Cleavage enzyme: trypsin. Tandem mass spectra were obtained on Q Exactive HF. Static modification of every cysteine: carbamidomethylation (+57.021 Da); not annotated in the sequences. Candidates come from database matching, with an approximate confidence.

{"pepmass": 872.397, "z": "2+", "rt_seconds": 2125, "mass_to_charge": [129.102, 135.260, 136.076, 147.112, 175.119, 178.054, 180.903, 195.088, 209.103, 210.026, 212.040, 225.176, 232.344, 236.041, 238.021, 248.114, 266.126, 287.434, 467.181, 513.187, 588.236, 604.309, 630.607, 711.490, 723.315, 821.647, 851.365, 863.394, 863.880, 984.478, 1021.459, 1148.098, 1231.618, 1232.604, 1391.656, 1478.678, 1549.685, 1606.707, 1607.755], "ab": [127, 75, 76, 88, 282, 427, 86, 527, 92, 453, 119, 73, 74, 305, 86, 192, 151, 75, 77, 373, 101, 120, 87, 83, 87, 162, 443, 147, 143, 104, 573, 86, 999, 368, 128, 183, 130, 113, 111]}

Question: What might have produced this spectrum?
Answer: HGASCPIGLGVSCSADR [near certain]

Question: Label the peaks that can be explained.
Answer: 175.12 is y1; 851.37 is y8; 1021.46 is y10; 1231.62 is y12; 1391.66 is y13; 1478.68 is y14; 1549.69 is y15; 1606.71 is y16; 195.09 is b2; 266.13 is b3; 513.19 is b5; 723.32 is b7; 248.11 is b3-H2O; 863.39 is parent-H2O++; 863.88 is parent-NH3++

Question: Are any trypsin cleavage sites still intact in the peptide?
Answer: None.